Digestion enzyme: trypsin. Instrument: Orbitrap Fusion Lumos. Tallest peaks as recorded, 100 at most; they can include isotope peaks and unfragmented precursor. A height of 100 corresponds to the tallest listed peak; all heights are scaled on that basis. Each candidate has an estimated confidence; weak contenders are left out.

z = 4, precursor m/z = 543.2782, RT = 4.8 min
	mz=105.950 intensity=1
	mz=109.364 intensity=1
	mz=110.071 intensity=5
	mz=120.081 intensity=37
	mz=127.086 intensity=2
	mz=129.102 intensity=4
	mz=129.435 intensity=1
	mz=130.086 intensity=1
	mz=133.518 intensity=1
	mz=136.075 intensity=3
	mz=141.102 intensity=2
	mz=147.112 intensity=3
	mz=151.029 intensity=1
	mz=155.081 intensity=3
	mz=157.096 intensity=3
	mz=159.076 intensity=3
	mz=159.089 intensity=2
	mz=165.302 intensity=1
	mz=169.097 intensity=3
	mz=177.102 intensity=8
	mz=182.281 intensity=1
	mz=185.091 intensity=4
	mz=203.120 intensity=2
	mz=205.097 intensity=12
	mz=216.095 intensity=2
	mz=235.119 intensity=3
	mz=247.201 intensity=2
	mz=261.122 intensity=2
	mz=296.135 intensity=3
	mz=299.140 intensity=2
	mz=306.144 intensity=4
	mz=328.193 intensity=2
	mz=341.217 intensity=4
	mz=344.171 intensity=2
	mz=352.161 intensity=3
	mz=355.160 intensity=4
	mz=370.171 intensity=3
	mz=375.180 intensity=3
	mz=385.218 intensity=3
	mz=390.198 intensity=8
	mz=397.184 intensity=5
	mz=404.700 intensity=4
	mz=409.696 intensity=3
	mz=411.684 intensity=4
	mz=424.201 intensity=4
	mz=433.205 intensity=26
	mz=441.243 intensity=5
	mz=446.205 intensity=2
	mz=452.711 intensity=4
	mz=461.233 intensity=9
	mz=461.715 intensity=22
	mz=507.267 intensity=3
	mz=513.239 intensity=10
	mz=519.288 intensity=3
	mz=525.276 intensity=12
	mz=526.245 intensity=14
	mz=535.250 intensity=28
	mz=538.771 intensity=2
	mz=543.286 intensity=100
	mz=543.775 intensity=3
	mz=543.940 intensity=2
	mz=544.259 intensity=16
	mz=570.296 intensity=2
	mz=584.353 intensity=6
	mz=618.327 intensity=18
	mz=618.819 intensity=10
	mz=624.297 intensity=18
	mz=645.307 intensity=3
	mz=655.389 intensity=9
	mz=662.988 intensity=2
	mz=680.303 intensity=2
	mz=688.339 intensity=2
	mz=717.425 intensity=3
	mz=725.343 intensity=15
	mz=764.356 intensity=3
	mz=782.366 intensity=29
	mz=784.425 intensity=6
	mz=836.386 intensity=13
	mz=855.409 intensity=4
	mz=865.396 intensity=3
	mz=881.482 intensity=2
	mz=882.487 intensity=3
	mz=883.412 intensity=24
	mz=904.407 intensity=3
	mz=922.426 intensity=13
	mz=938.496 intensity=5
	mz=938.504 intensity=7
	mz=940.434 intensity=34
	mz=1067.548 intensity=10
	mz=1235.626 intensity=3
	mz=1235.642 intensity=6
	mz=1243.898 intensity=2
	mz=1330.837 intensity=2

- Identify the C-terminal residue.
  It is lysine (K).

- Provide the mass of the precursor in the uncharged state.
  The expression (m/z − 1.00728) × 4 evaluates to 2169.084 Da.

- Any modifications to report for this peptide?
  No reportable modification.

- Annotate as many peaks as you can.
  110.07: immonium H
129.10: y1-18
130.09: y1-17
147.11: y1
157.10: a2
185.09: b2
328.19: y6^2
341.22: y3
355.16: PAEG internal
409.70: b8-18^2
441.24: y8^2
461.23: y9-17^2
525.28: y10-18^2
538.77: p-18^4
584.35: y5
618.33: y12^2
645.31: b13^2
655.39: y6
784.43: y7
836.39: b8
881.48: y8
882.49: y8 isotope
938.50: y9
1067.55: y10
1235.64: y12

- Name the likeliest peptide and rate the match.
  SPTNTTPHVPAEGPEASRPPK (near certain)

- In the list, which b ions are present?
  b2, b8 and b13.

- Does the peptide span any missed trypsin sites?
  There are none.

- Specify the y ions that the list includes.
  y1, y3, y5, y6, y7, y8, y9, y10 and y12.